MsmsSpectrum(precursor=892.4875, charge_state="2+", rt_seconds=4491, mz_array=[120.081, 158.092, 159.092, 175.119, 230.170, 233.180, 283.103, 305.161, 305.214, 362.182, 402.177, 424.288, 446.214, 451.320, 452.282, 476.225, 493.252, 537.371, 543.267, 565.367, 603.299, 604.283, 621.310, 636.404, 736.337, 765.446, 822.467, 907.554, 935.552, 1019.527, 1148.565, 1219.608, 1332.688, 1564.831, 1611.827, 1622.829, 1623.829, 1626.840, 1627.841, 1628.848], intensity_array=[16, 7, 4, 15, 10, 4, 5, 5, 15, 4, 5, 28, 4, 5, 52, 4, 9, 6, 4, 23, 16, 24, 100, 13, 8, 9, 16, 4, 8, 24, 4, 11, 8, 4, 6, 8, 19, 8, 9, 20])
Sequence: (+304.21)-FIAEGIIDQGGGFR (99%)
PTMs: a TMTpro tag on the N-terminus
Chemical formula: C75[13C]7H127N19[15N]2O23
Theoretical neutral mass: 1782.9589 Da
Error: +0.9 ppm
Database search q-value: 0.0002
Measured neutral mass: 1782.960 Da
Fragment matches: 120.081 is imm F, 158.092 is y1-NH3, 175.119 is y1, 305.161 is y2-NH3, 305.214 is cleaved tag, 362.182 is y3-NH3, 424.288 is a1, 452.282 is b1, 476.225 is y5-NH3, 493.252 is y5, 537.371 is a2, 565.367 is b2, 604.283 is y6-NH3, 621.310 is y6, 636.404 is b3, 736.337 is y7, 765.446 is b4, 822.467 is b5, 907.554 is a6, 935.552 is b6, 1019.527 is y10, 1148.565 is y11, 1219.608 is y12, 1332.688 is y13

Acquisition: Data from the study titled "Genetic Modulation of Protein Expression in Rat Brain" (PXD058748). In terms of species, the sample is from Rattus norvegicus. Experimental condition: material: whole brain. Proteins were cut into peptides with trypsin. Note that the data were acquired on Orbitrap Fusion with HCD fragmentation.